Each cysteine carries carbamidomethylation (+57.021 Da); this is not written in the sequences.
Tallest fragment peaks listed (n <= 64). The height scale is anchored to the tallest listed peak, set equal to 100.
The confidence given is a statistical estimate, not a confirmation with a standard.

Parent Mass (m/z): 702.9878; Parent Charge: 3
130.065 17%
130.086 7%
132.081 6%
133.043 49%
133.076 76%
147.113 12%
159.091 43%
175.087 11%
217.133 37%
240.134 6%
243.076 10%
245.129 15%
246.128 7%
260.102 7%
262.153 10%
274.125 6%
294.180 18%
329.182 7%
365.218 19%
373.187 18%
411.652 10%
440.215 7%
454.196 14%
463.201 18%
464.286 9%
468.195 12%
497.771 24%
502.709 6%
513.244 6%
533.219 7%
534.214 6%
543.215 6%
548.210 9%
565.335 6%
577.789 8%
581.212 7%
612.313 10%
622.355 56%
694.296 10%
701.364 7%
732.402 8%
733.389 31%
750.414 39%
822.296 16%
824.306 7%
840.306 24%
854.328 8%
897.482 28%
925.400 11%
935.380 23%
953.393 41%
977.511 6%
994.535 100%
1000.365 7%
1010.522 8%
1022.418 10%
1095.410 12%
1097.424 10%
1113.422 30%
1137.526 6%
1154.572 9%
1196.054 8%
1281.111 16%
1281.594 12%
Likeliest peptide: GW[Oxidation]GPHCEICPFQGTVAFK
Confidence: 70%
Other contenders: anything else, 30%
Observed mass: 2105.942 Da
Peak assignments: 147.113: y1 +K, 294.180: y2 +F, 365.218: y3 +A, 464.286: y4 +V, 565.335: y5 +T, 622.355: y6 +G, 750.414: y7 +Q, 897.482: y8 +F, 994.535: y9 +P, 497.771: y9(2+), 1154.572: y10 +C, 577.789: y10(2+), 260.102: b2 +GW[Oxidation], 840.306: b7, 953.393: b8 +I, 1113.422: b9 +C, 130.086: y1-17, 732.402: y7-18, 733.389: y7-17, 977.511: y9-17, 822.296: b7-18, 411.652: b7-18(2+), 935.380: b8-18, 468.195: b8-18(2+), 1095.410: b9-18, 548.210: b9-18(2+), 925.400: a8, 217.133: int(PF-28), 245.129: int(PF), 329.182: int(GTVA), 373.187: int(PFQ), 533.219: int(CPFQ), 133.043: imm. C(cam), 159.091: imm. W

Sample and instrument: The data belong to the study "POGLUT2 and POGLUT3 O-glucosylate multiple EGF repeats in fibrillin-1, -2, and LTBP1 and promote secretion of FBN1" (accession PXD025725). The analysed material came from Homo sapiens. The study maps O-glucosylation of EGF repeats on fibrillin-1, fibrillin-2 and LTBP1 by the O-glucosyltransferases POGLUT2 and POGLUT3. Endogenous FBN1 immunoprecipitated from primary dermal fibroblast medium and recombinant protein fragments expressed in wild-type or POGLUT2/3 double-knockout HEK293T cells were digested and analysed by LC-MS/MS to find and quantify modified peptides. Experimental condition: strain: HEK293T; material: recombinant protein purified from conditioned medium; genotype: POGLUT2 and POGLUT3 double knockout; protein: FBN1 C-terminal fragment. The digesting enzyme was trypsin. For these measurements the instrument was Q Exactive and fragmentation was done by HCD.